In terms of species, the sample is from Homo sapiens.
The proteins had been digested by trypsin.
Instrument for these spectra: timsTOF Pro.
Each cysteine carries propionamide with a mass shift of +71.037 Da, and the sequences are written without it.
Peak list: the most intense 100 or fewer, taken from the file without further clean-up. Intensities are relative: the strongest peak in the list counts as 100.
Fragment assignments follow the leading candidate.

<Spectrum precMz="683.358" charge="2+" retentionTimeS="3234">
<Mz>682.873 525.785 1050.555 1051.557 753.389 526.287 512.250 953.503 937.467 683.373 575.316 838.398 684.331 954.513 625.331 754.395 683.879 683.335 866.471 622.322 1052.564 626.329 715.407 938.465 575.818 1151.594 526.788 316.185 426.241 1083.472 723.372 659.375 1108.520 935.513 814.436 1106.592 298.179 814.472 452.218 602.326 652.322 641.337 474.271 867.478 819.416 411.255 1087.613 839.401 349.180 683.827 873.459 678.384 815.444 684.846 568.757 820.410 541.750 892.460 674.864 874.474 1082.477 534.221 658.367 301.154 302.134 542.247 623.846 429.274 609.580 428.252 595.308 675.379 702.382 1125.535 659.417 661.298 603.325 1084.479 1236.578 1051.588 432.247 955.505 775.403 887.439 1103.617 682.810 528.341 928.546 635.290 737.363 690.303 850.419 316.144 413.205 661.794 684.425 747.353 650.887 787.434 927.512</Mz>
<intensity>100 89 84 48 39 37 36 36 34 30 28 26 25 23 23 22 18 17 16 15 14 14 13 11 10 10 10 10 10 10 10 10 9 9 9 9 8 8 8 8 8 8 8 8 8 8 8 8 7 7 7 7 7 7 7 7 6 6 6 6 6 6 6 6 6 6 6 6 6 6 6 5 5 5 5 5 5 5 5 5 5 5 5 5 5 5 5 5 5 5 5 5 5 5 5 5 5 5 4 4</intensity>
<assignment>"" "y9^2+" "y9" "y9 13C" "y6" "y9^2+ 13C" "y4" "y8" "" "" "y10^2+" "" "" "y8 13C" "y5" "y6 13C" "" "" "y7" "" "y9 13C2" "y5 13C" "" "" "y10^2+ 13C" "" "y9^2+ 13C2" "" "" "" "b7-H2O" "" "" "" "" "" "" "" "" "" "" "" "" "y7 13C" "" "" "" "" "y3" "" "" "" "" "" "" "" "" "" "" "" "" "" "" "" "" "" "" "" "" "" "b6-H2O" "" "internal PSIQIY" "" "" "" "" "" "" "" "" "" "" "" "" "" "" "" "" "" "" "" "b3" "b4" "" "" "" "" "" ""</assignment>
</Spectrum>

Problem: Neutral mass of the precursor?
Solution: The neutral mass is 1364.701 Da, from (m/z − 1.00728) × 2.

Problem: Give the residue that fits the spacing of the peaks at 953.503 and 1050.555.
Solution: Gap: 97.052 | Match: proline (P) | Residue mass: 97.053

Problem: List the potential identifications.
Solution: TDVPSIQIYSSR (confident, 99%)

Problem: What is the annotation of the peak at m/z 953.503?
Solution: m/z 953.503 corresponds to y8, i.e. the last 8 residues (SIQIYSSR), charge 1+.